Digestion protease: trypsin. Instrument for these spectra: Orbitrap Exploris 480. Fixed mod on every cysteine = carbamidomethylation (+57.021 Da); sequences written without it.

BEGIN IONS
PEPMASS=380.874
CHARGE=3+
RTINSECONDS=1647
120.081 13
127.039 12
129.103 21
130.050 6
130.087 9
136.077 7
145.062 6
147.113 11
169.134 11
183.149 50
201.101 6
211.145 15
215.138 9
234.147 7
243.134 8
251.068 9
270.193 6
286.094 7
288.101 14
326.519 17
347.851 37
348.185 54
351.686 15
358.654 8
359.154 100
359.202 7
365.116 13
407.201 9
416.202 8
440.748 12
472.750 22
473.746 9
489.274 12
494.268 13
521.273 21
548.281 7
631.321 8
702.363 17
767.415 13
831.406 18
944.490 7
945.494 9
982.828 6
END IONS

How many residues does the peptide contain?
It has 10 residues.

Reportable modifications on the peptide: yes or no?
Yes. Modification list: oxidation on M8.

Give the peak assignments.
y9 3+ at 347.851; y8 2+ at 472.750; y9 2+ at 521.273; y1-H2O at 129.103; y7 at 831.406; y6 at 702.363; y6 2+ at 351.686; y4 at 494.268; y9-CH4SO 2+ at 489.274; y8-CH4SO 2+ at 440.748; y1 at 147.113; a2 at 169.134; y1-NH3 at 130.087; y7-H2O 2+ at 407.201; y8 13C at 945.494; y5 at 631.321; y7 2+ at 416.202; y8 at 944.490; y2 at 234.147; PLEAH internal at 548.281

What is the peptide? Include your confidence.
1. VPLEAHIM[+15.9949]SK (firm)